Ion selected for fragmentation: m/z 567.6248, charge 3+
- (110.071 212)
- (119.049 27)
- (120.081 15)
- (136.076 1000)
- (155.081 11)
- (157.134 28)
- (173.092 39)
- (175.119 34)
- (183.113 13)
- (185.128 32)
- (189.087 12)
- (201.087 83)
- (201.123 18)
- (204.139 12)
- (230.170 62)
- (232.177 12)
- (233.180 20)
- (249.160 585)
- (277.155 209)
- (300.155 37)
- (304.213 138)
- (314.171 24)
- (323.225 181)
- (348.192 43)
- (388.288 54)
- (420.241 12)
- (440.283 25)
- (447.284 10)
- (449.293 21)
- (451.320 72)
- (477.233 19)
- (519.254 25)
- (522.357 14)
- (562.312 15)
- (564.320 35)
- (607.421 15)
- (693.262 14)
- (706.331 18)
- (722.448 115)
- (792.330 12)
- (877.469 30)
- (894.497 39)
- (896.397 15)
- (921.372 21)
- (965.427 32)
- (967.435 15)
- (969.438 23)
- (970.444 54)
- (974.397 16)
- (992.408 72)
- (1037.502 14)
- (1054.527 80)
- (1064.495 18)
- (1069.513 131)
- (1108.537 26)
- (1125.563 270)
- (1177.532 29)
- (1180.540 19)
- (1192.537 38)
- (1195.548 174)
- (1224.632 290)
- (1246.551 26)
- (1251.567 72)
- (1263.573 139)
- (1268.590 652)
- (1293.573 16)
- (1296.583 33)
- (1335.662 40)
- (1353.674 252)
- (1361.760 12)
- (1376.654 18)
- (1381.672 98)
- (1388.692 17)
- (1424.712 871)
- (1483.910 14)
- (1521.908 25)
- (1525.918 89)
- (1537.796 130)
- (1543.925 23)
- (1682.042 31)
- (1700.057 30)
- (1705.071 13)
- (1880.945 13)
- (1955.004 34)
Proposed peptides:
#1 YLAEVAC[+57.0215]GDDRK[+304.2071] - confident
Modified residues: carbamidomethylation on C7 and a TMTpro tag on K12
Elemental formula: C66[13C]7H118N18[15N]2O24S
Calculated mass: 1699.8524 Da
Mass error: +0.1 ppm
Bonds covered: 10 of 11
Taxon: Rattus norvegicus
Annotation: 136.08 immonium Y, 157.13 internal LA-CO, 173.09 internal AE-CO, 185.13 internal LA, 201.09 internal AE, 249.16 a2, 277.16 b2, 300.16 internal AEV, 304.21 y2++, 314.17 internal LAE, 348.19 b3, 451.32 y1, 477.23 b4, 519.25 y6-NH3++, 607.42 y2, 722.45 y3, 877.47 y5-NH3, 894.50 y5, 1037.50 y6-NH3, 1054.53 y6, 1108.54 y7-NH3, 1125.56 y7, 1224.63 y8, 1335.66 y9-H2O, 1353.67 y9, 1424.71 y10, 1537.80 y11

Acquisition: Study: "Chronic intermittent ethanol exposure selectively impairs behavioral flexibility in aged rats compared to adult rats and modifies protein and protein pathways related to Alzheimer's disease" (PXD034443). The sample was sourced from Rattus norvegicus. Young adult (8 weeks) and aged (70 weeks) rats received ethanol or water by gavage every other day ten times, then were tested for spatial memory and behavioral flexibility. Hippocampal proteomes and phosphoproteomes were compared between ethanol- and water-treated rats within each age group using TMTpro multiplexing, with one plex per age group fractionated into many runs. Conditions of this sample: material: hippocampus; time: young adult (8 weeks old at start); tmt mix: ethanol gavage and water gavage rats; fraction: 13. The protease here was trypsin. MS/MS acquired on Q Exactive HF.